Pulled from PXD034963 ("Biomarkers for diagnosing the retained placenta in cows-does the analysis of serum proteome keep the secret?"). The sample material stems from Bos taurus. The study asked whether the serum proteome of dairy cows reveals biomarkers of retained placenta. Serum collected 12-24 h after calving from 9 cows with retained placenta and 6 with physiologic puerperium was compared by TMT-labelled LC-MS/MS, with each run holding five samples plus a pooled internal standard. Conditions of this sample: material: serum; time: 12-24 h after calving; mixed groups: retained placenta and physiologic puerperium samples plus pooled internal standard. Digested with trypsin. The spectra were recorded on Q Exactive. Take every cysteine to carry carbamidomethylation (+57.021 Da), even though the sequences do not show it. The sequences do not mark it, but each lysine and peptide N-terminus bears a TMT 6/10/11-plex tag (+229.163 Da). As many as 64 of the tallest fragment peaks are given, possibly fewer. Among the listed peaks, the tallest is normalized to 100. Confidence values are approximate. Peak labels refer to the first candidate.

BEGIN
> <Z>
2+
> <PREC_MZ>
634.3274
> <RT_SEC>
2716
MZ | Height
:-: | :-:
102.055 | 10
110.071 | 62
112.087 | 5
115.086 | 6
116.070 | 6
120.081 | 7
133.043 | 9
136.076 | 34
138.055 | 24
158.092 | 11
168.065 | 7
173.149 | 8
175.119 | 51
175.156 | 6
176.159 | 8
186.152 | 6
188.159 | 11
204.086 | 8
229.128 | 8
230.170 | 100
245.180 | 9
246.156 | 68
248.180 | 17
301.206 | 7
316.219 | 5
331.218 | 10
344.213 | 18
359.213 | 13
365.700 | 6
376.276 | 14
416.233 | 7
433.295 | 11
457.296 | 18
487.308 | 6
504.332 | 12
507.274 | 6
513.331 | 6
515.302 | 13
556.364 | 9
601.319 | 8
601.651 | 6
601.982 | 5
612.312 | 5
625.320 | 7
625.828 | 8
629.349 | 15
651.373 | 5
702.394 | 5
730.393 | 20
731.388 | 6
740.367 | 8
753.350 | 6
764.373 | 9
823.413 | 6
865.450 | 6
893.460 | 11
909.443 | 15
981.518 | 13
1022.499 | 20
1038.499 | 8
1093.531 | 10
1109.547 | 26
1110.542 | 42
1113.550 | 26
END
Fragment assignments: 230.170 whole tag, 246.156 y2+, 175.119 y1+, 136.076 imm(Y), 1022.499 b7+, 730.393 b5+, 909.443 y8+, 629.349 b4+, 515.302 b3+, 359.213 b1+, 893.460 b6+, 158.092 y1-NH3+, 1093.531 b8+, 102.055 imm(E), 331.218 a1+, 229.128 y2-NH3+, 416.233 b2+, 625.320 prec-H2O++, 487.308 a3+, 753.350 y6+, 112.087 imm(R-NH3), 702.394 a5+
Peptide matches:
#1 EGVNTYEAR | near certain
Chemical formula: C51[13C]4H87N14[15N]O19 | Cleavages seen: 8 of 8 | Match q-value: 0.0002 | Residues the ladder does not order: none